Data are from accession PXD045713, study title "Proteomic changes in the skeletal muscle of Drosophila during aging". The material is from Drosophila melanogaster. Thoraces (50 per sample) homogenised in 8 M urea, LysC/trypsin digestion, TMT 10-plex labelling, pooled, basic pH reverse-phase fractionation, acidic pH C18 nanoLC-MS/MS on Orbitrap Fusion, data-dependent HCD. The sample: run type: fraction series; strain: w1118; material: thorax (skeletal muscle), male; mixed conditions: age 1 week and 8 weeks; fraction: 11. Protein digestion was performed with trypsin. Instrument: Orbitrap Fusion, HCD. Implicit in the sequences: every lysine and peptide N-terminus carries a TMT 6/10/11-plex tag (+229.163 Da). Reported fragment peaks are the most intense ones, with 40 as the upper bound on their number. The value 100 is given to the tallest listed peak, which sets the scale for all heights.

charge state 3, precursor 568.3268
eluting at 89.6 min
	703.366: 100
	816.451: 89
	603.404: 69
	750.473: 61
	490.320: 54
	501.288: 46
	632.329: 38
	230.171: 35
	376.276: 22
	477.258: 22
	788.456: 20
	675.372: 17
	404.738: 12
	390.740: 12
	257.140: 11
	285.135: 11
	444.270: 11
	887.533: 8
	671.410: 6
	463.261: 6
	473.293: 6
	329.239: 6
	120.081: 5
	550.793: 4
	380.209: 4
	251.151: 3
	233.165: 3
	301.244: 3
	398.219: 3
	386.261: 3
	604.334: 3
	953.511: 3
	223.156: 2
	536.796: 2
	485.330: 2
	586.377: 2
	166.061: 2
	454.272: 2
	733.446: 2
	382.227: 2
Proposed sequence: VGDMALHFLNK
Certainty: confident
Mods: only the fixed ones; Theoretical neutral mass: 1701.9642 Da; Precursor mass error: -3.3 ppm; Cleavages seen: 10 of 10; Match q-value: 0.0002; Source protein: T-complex protein 1 subunit theta (CCT8, Q7K3J0); Location: 297-307; Taxon: Drosophila melanogaster; Observed mass: 1701.959 Da
Interpreted peaks:
120.081 → Imm-F
223.156 → internal LH-CO
230.171 → whole tag
251.151 → internal LH
257.140 → internal HF-CO
285.135 → internal HF
301.244 → a1
329.239 → b1
376.276 → y1
386.261 → b2
398.219 → internal LHF
444.270 → y5++
473.293 → a3
477.258 → b7++
490.320 → y2
501.288 → b3
550.793 → b8++
586.377 → y3-NH3
603.404 → y3
604.334 → a4
632.329 → b4
675.372 → a5
703.366 → b5
733.446 → y4-NH3
750.473 → y4
788.456 → a6
816.451 → b6
887.533 → y5
953.511 → b7